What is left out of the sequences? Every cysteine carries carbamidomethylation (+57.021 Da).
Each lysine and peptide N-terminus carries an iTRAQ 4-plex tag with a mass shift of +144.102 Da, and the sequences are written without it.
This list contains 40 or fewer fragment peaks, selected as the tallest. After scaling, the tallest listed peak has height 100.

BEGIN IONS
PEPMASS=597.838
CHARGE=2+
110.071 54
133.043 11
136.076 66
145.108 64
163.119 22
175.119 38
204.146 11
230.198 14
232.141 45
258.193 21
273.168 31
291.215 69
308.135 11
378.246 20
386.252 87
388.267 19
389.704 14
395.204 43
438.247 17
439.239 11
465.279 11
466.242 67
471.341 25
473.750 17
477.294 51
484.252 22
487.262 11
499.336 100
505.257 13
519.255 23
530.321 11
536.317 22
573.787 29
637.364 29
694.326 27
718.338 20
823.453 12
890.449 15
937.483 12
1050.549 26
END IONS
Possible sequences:
#1 LNWTGTSK [99%]
Elemental formula: C48[13C]6H87N13[15N]2O15; Backbone bonds with an ion: 6 of 7; From protein: Activator of 90 kDa heat shock protein ATPase homolog 1 (Ahsa1, Q8BK64); Residues: 87-94; Protein's organism: Mus musculus; Order taken from the database: G5-T6
Ions assigned: intact tag at 145.108; a1 at 230.198; b1 at 258.193; y1 at 291.215; y2 at 378.246; a3 at 530.321; y4 at 536.317; y5 at 637.364; y6 at 823.453; y7 at 937.483

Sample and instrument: The sample analysed here came from Mus musculus. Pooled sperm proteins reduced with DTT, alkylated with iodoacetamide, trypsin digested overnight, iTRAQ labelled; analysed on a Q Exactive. Conditions of this sample: material: sperm; itraq mix: Cmtm4 knockout and wild type. The peptides result from digestion with trypsin. Which instrument? Q Exactive.